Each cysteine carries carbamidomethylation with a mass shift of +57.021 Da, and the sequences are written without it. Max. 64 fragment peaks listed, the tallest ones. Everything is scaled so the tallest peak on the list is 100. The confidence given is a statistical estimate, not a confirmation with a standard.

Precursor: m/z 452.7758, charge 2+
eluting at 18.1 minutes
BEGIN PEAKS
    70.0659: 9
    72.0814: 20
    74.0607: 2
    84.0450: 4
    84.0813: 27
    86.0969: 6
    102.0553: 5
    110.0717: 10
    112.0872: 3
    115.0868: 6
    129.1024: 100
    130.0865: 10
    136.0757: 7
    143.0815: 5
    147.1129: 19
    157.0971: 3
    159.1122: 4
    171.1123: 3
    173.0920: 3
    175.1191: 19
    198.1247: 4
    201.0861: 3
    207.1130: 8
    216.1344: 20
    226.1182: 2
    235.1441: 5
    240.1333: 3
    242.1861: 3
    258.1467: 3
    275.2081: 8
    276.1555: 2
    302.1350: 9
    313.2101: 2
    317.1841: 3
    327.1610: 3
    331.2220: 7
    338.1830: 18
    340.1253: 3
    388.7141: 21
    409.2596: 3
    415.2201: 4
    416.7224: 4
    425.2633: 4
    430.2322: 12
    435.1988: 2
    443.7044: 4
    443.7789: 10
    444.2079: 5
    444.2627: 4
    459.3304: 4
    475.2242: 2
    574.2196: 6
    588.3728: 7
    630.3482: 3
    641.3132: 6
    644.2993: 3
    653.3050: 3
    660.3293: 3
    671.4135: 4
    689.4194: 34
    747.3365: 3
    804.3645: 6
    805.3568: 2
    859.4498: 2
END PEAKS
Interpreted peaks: {"y1-H2O": 129.10, "y6": 689.42, "immonium K-NH3": 84.08, "b2": 216.13, "y1": 147.11, "int. KTEA": 430.23, "y1-NH3": 130.09, "int. TEA": 302.14, "y2": 275.21, "y5": 588.37, "immonium L/I": 86.10, "immonium E": 102.06, "y6-H2O": 671.41, "precursor-NH3^2": 444.26, "y4": 459.33, "int. TEAL": 415.22, "b2-H2O": 198.12, "immonium E-H2O": 84.05, "b6": 630.35, "y7^2": 409.26, "b3": 317.18, "immonium T": 74.06}
Top hit: SKTEALKK (high)
Modifications: none; Formula: C39H73N11O13; Theoretical neutral mass: 903.5389 Da; Mass error: -2.1 ppm; Explained intensity: 55%; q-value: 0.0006; Source protein: Coatomer subunit beta (COPB1, P53618); Position in protein: 37-44; Precursor neutral mass: 903.537 Da; Residues the ladder does not order: A5-L6

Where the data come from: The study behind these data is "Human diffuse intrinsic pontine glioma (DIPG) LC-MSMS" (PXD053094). The sample is from Homo sapiens. Conditions of this sample: material: anti-Flag immunoprecipitate from whole-cell lysate; extract: Flag affinity pull-down, SDS-PAGE gel bands. Cleaved with trypsin. The peptide ions were fragmented by HCD; the mass spectrometer was Q Exactive HF.